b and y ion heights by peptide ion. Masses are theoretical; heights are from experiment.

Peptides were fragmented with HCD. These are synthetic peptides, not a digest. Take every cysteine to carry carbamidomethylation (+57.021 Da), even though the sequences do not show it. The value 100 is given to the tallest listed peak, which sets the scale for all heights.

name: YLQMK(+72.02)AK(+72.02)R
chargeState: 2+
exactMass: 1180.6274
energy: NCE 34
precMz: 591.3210
|| M/Z || intensity || Ion ||
|| 175.119 || 18 || y1 ||
|| 277.155 || 16 || b2 ||
|| 323.698 || 5 || y4²⁺ ||
|| 375.235 || 12 || y2 ||
|| 389.218 || 3 || y5²⁺ ||
|| 405.213 || 12 || b3 ||
|| 446.272 || 37 || y3 ||
|| 453.247 || 5 || y6²⁺ ||
|| 509.789 || 2 || y7²⁺ ||
|| 536.254 || 1 || b4 ||
|| 646.388 || 42 || y4 ||
|| 777.429 || 73 || y5 ||
|| 905.487 || 100 || y6 ||
|| 1018.571 || 12 || y7 ||

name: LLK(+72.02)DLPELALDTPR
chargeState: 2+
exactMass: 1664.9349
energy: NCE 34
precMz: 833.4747
|| M/Z || intensity || Ion ||
|| 175.119 || 10 || y1 ||
|| 227.175 || 5 || b2 ||
|| 272.172 || 8 || y2 ||
|| 373.219 || 20 || y3 ||
|| 427.292 || 11 || b3 ||
|| 488.246 || 5 || y4 ||
|| 506.277 || 1 || y9²⁺ ||
|| 542.318 || 14 || b4 ||
|| 601.330 || 6 || y5 ||
|| 655.403 || 1 || b5 ||
|| 672.367 || 9 || y6 ||
|| 785.452 || 10 || y7 ||
|| 914.494 || 4 || y8 ||
|| 1011.547 || 100 || y9 ||
|| 1124.631 || 16 || y10 ||
|| 1239.658 || 29 || y11 ||
|| 1439.774 || 11 || y12 ||

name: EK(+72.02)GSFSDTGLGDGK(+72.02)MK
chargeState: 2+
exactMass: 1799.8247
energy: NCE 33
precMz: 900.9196
|| M/Z || intensity || Ion ||
|| 147.113 || 23 || y1 ||
|| 278.153 || 30 || y2 ||
|| 330.166 || 48 || b2 ||
|| 387.187 || 28 || b3 ||
|| 474.219 || 9 || b4 ||
|| 478.269 || 14 || y3 ||
|| 535.291 || 99 || y4 ||
|| 650.318 || 22 || y5 ||
|| 707.339 || 100 || y6 ||
|| 820.423 || 25 || y7 ||
|| 877.445 || 67 || y8 ||
|| 978.492 || 84 || y9 ||
|| 1093.519 || 48 || y10 ||
|| 1094.500 || 28 || b10 ||
|| 1180.551 || 91 || y11 ||
|| 1327.620 || 42 || y12 ||
|| 1414.652 || 13 || y13 ||
|| 1471.673 || 70 || y14 ||

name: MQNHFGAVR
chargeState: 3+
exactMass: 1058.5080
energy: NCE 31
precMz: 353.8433
|| M/Z || intensity || Ion ||
|| 137.597 || 1 || y2²⁺ ||
|| 175.119 || 86 || y1 ||
|| 256.108 || 7 || b4²⁺ ||
|| 260.106 || 8 || b2 ||
|| 274.187 || 8 || y2 ||
|| 275.161 || 15 || y5²⁺ ||
|| 343.690 || 40 || y6²⁺ ||
|| 345.224 || 40 || y3 ||
|| 374.149 || 7 || b3 ||
|| 400.712 || 38 || y7²⁺ ||
|| 402.246 || 100 || y4 ||
|| 464.741 || 15 || y8²⁺ ||
|| 511.208 || 10 || b4 ||
|| 549.314 || 93 || y5 ||
|| 686.373 || 29 || y6 ||
|| 786.335 || 1 || b7 ||
|| 800.416 || 1 || y7 ||

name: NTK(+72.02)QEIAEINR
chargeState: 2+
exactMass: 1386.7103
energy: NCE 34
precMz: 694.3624
|| M/Z || intensity || Ion ||
|| 175.119 || 41 || y1 ||
|| 216.098 || 13 || b2 ||
|| 289.162 || 17 || y2 ||
|| 402.246 || 21 || y3 ||
|| 416.214 || 27 || b3 ||
|| 531.289 || 26 || y4 ||
|| 544.273 || 3 || b4 ||
|| 586.817 || 3 || y9²⁺ ||
|| 602.326 || 63 || y5 ||
|| 715.410 || 58 || y6 ||
|| 844.452 || 79 || y7 ||
|| 972.511 || 100 || y8 ||
|| 1172.627 || 38 || y9 ||

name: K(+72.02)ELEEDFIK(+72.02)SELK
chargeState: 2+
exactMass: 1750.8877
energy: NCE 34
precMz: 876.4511
|| M/Z || intensity || Ion ||
|| 147.113 || 12 || y1 ||
|| 260.197 || 20 || y2 ||
|| 330.166 || 100 || b2 ||
|| 389.239 || 7 || y3 ||
|| 443.250 || 57 || b3 ||
|| 476.271 || 49 || y4 ||
|| 572.293 || 10 || b4 ||
|| 676.388 || 56 || y5 ||
|| 701.335 || 3 || b5 ||
|| 789.472 || 24 || y6 ||
|| 816.362 || 9 || b6 ||
|| 936.540 || 27 || y7 ||
|| 963.431 || 4 || b7 ||
|| 1051.567 || 31 || y8 ||
|| 1180.610 || 48 || y9 ||
|| 1276.631 || 1 || b9 ||
|| 1309.652 || 48 || y10 ||
|| 1422.736 || 70 || y11 ||
|| 1551.779 || 17 || y12 ||

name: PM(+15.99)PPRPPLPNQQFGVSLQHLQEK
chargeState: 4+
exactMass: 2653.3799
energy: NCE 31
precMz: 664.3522
|| M/Z || intensity || Ion ||
|| 147.113 || 25 || y1 ||
|| 245.095 || 100 || b2 ||
|| 276.155 || 12 || y2 ||
|| 299.171 || 2 || y7³⁺ ||
|| 327.682 || 2 || y5²⁺ ||
|| 328.182 || 8 || y8³⁺ ||
|| 361.205 || 3 || y9³⁺ ||
|| 380.212 || 4 || y10³⁺ ||
|| 391.711 || 2 || y6²⁺ ||
|| 395.207 || 3 || b7²⁺ ||
|| 404.214 || 11 || y3 ||
|| 429.235 || 3 || y11³⁺ ||
|| 448.253 || 12 || y7²⁺ ||
|| 451.749 || 10 || b8²⁺ ||
|| 491.769 || 7 || y8²⁺ ||
|| 500.276 || 13 || b9²⁺ ||
|| 517.298 || 17 || y4 ||
|| 541.304 || 9 || y9²⁺ ||
|| 557.297 || 7 || b10²⁺ ||
|| 569.814 || 15 || y10²⁺ ||
|| 584.972 || 10 || y15³⁺ ||
|| 643.349 || 12 || y11²⁺ ||
|| 654.357 || 22 || y5 ||
|| 685.356 || 30 || b12²⁺ ||
|| 692.355 || 1 || b6 ||
|| 707.378 || 12 || y12²⁺ ||
|| 713.370 || 3 || b19³⁺ ||
|| 758.890 || 12 || b13²⁺ ||
|| 771.407 || 1 || y13²⁺ ||
|| 771.754 || 2 || y20³⁺ ||
|| 782.416 || 17 || y6 ||
|| 787.401 || 12 || b14²⁺ ||
|| 789.408 || 1 || b7 ||
|| 793.751 || 2 || b21³⁺ ||
|| 804.104 || 35 || y21³⁺ ||
|| 836.935 || 1 || b15²⁺ ||
|| 853.116 || 3 || y22³⁺ ||
|| 876.955 || 2 || y15²⁺ ||
|| 880.451 || 5 || b16²⁺ ||
|| 895.500 || 13 || y7 ||
|| 982.532 || 31 || y8 ||
|| 1030.550 || 9 || y18²⁺ ||
|| 1081.600 || 3 || y9 ||
|| 1108.600 || 1 || y19²⁺ ||
|| 1138.621 || 12 || y10 ||
|| 1157.127 || 1 || y20²⁺ ||
|| 1285.690 || 9 || y11 ||
|| 1413.749 || 1 || y12 ||
|| 1541.807 || 1 || y13 ||

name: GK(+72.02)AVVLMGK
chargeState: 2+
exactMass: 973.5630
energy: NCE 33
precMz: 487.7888
|| M/Z || intensity || Ion ||
|| 147.113 || 25 || y1 ||
|| 204.134 || 40 || y2 ||
|| 258.145 || 75 || b2 ||
|| 329.182 || 38 || b3 ||
|| 335.175 || 59 || y3 ||
|| 428.250 || 7 || b4 ||
|| 448.259 || 42 || y4 ||
|| 459.278 || 3 || y8²⁺ ||
|| 527.319 || 2 || b5 ||
|| 547.327 || 32 || y5 ||
|| 646.396 || 38 || y6 ||
|| 717.433 || 100 || y7 ||

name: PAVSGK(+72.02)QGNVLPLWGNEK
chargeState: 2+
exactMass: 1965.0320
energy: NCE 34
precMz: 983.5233
|| M/Z || intensity || Ion ||
|| 147.113 || 12 || y1 ||
|| 169.097 || 41 || b2 ||
|| 268.166 || 17 || b3 ||
|| 276.155 || 4 || y2 ||
|| 355.198 || 9 || b4 ||
|| 390.198 || 6 || y3 ||
|| 412.219 || 5 || b5 ||
|| 447.220 || 35 || y4 ||
|| 505.767 || 2 || b10²⁺ ||
|| 612.335 || 11 || b6 ||
|| 633.299 || 35 || y5 ||
|| 740.394 || 8 || b7 ||
|| 746.383 || 5 || y6 ||
|| 797.415 || 3 || b8 ||
|| 843.436 || 100 || y7 ||
|| 911.458 || 11 || b9 ||
|| 956.520 || 26 || y8 ||
|| 1010.527 || 18 || b10 ||
|| 1055.588 || 4 || y9 ||
|| 1123.611 || 11 || b11 ||
|| 1169.631 || 3 || y10 ||
|| 1226.653 || 23 || y11 ||
|| 1333.747 || 3 || b13 ||
|| 1354.711 || 8 || y12 ||
|| 1554.828 || 3 || y13 ||
|| 1611.849 || 7 || y14 ||
|| 1698.881 || 7 || y15 ||

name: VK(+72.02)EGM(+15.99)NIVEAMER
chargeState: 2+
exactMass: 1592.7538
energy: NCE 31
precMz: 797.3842
|| M/Z || intensity || Ion ||
|| 175.119 || 26 || y1 ||
|| 300.192 || 100 || b2 ||
|| 304.162 || 14 || y2 ||
|| 374.171 || 1 || b6²⁺ ||
|| 424.221 || 1 || y7²⁺ ||
|| 429.234 || 32 || b3 ||
|| 435.202 || 20 || y3 ||
|| 481.242 || 1 || y8²⁺ ||
|| 486.256 || 8 || b4 ||
|| 506.239 || 43 || y4 ||
|| 554.760 || 1 || y9²⁺ ||
|| 580.287 || 1 || b10²⁺ ||
|| 583.271 || 1 || y10²⁺ ||
|| 633.291 || 4 || b5 ||
|| 635.282 || 45 || y5 ||
|| 647.792 || 1 || y11²⁺ ||
|| 734.350 || 70 || y6 ||
|| 747.334 || 7 || b6 ||
|| 747.850 || 13 || y12²⁺ ||
|| 847.434 || 20 || y7 ||
|| 860.418 || 9 || b7 ||
|| 959.487 || 1 || b8 ||
|| 961.477 || 29 || y8 ||
|| 1088.529 || 1 || b9 ||
|| 1108.513 || 6 || y9 ||
|| 1159.566 || 1 || b10 ||
|| 1165.534 || 41 || y10 ||
|| 1290.607 || 1 || b11 ||
|| 1294.577 || 66 || y11 ||
|| 1494.693 || 1 || y12 ||